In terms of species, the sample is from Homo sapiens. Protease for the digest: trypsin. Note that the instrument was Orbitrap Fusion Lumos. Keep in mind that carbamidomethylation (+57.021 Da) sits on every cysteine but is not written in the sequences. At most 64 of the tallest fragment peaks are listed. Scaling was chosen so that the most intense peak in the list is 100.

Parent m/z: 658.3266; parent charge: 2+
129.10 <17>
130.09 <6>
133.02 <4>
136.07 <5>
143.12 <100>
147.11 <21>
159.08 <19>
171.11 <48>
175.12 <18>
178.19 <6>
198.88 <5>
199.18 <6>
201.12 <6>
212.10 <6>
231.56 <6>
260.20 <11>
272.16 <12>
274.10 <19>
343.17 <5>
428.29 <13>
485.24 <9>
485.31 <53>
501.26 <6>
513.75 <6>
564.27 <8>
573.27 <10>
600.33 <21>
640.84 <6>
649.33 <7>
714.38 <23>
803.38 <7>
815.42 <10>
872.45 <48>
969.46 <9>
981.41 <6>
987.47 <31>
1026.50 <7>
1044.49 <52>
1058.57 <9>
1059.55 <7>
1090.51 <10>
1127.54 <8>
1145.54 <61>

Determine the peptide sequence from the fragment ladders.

From precursor m/z 658.3266 and charge 2+, the neutral mass comes to 1314.639 Da.

Reading the y ions from the C-terminus, with water plus a proton (19.018) as the start:
y1 147.11: +128.09 = K
y2 260.20: +113.09 = L/I
y4 428.29: +168.09 = possibly A + P
y5 485.31: +57.02 = G
y6 600.33: +115.02 = D
y7 714.38: +114.05 = N
y8 815.42: +101.04 = T
y9 872.45: +57.03 = G
y10 987.47: +115.02 = D
y11 1044.49: +57.02 = G
y12 1145.54: +101.05 = T
Beyond the last y ion, up to the whole peptide (MH+): 170.11 = possibly A + V, or G + L/I

b series, reading in from the N-terminus, initial value a proton (1.007):
b2 171.11: +170.10 = possibly A + V, or G + L/I
b3 272.16: +101.05 = T

These singly charged ions give only part of the sequence: <170.10>TGDGTNDG<168.09>LK. Any L could be I.

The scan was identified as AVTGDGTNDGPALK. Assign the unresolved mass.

170.10 Da is AV, whose residues add up to 170.106.
168.09 Da is PA, whose residues add up to 168.090.
The peptide's calculated mass is 1314.642 Da.

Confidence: very high
Fragment annotation: 147.11 is y1; 260.20 is y2; 428.29 is y4; 485.31 is y5; 600.33 is y6; 714.38 is y7; 815.42 is y8; 872.45 is y9; 987.47 is y10; 1044.49 is y11; 1145.54 is y12; 573.27 is y12 2+; 171.11 is b2; 272.16 is b3; 129.10 is y1-H2O; 130.09 is y1-NH3; 969.46 is y10-H2O; 485.24 is y10-H2O 2+; 513.75 is y11-H2O 2+; 1127.54 is y12-H2O; 564.27 is y12-H2O 2+; 143.12 is a2; 159.08 is int(TG); 201.12 is int(VT); 274.10 is int(TGD)